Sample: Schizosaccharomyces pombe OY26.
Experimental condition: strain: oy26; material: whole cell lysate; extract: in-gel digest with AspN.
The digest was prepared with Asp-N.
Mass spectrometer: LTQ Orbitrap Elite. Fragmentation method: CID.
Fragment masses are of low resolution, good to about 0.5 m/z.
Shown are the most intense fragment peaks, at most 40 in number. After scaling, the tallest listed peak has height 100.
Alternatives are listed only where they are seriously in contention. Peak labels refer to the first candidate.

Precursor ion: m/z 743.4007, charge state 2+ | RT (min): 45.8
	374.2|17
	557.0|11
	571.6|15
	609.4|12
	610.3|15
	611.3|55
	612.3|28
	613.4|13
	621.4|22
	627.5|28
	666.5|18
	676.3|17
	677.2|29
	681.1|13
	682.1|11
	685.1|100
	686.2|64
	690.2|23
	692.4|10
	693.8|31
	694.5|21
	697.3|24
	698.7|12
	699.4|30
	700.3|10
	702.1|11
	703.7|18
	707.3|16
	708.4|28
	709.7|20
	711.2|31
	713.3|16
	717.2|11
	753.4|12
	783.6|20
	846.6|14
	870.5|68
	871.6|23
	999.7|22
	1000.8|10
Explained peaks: 783.6 = y7; 870.5 = y8 +S; 999.7 = y9 +E; 557.0 = y10(2+) +L; 374.2 = b3 +DEE; 685.1 = b12(2+); 871.6 = y8 isotope; 1000.8 = y9 isotope
Call: DEELESGPKRVKV, high, 99%
Mods: none
Formula: C63H108N18O23
Calculated mass: 1484.7835 Da
Share of listed intensity explained: 29%
Backbone bonds with an ion: 5 of 12
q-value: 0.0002
Protein match: Nucleolar protein 9 (nop9, Q92347)
Position in protein: 643-655
Organism: Schizosaccharomyces pombe
Observed mass: 1484.787 Da
Residues the ladder does not order: D1-E3, G7-K12